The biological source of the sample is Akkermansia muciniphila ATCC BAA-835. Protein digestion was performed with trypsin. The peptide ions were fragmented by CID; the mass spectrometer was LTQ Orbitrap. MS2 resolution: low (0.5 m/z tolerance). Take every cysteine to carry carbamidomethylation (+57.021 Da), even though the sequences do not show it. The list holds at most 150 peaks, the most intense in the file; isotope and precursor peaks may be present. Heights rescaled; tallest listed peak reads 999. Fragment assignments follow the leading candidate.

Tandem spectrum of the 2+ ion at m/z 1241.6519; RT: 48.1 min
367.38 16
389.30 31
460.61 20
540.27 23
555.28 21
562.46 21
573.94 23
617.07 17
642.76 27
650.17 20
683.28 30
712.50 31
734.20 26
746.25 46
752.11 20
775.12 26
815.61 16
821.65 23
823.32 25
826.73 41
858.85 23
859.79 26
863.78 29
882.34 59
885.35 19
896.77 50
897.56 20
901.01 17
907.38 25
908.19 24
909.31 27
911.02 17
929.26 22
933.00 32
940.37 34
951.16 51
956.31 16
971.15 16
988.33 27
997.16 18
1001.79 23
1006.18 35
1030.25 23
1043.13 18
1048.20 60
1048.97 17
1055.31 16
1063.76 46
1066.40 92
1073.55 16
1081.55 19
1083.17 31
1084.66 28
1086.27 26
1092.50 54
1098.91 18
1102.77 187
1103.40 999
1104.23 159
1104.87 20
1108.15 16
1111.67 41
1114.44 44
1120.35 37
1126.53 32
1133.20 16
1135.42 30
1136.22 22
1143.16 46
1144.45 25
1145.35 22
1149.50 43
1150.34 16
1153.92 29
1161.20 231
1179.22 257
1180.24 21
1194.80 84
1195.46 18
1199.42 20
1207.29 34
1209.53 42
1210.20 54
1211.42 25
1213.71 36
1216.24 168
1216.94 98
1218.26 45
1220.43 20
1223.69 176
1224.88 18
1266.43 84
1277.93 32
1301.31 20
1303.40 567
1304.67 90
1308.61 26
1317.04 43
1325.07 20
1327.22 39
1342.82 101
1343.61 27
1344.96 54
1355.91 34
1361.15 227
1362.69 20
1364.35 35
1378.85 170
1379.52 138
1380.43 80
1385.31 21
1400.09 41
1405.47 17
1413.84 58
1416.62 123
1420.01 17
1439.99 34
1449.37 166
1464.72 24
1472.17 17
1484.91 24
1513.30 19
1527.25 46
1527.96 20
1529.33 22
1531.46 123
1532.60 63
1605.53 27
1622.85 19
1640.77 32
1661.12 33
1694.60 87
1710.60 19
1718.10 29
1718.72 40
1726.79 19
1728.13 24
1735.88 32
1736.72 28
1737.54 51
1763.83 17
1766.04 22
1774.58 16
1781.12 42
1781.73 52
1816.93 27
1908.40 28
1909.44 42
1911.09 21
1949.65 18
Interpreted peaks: 1103.40 y11, 1303.40 y13, 1179.22 b11, 1161.20 b11-H2O, 1216.24 y12, 1104.23 y11 M+1, 1379.52 b13, 1531.46 y15, 1416.62 y14, 1066.40 b10, 1694.60 y16, 1266.43 b12, 1380.43 b13 M+1, 1532.60 y15 M+1, 1781.73 y17, 951.16 b9, 746.25 y8, 1718.72 b16-H2O, 683.28 b7-H2O, 988.33 y10-H2O, 555.28 b6-H2O, 1180.24 b11 M+1, 1199.42 y12-NH3
Match: IALSSTQSYDISLPFITADASGPK
Reliability: very likely, 90%
Intensity explained: 43%
Bond coverage: 8 of 23
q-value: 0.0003
From protein: Chaperone protein DnaK (dnaK, B2UKV6)
Taxon: Akkermansia muciniphila
Measured neutral mass: 2481.289 Da